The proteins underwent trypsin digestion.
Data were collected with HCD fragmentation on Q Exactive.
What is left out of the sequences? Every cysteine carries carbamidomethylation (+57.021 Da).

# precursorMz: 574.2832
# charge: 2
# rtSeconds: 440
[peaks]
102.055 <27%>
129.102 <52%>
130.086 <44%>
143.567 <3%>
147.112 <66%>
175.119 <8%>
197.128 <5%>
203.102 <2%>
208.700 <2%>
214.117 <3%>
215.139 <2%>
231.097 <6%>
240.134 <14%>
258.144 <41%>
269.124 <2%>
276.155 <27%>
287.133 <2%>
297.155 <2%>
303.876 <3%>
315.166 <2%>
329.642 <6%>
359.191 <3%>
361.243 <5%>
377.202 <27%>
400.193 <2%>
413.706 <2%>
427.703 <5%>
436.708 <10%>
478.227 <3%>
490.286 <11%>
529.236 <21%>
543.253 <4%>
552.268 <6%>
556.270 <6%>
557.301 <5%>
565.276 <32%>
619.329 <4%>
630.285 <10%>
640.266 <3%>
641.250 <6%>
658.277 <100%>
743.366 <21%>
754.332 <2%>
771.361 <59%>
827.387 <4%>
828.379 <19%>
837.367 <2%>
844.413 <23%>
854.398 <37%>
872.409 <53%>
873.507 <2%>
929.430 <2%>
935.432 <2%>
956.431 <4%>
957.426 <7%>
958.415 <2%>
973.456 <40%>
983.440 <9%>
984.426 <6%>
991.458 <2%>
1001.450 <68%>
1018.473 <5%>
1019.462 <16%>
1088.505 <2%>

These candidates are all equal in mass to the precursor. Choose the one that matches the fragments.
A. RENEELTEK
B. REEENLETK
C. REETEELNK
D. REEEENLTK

A. Series b and y, matched ions: 14 for A, 8 for B, 3 for C and 4 for D.

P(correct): 0.99
Assigned peaks: 658.277: b5; 1001.450: b8; 147.112: y1; 771.361: b6; 872.409: b7; 129.102: y1-H2O; 130.086: y1-NH3; 258.144: y2-H2O; 973.456: a8; 854.398: b7-H2O; 565.276: prec-H2O^2; 102.055: imm(E); 377.202: y3; 276.155: y2; 844.413: a7; 529.236: b4; 743.366: a6; 490.286: y4; 436.708: b7^2; 630.285: a5; 983.440: b8-H2O; 329.642: b5^2; 641.250: b5-NH3; 231.097: int TE; 984.426: b8-NH3; 427.703: b7-H2O^2; 197.128: int LT-H2O; 619.329: y5; 640.266: b5-H2O; 359.191: y3-H2O; 215.139: int LT; 203.102: int TE-CO; 754.332: b6-NH3; 269.124: b2-NH3; 400.193: b3; 991.458: y8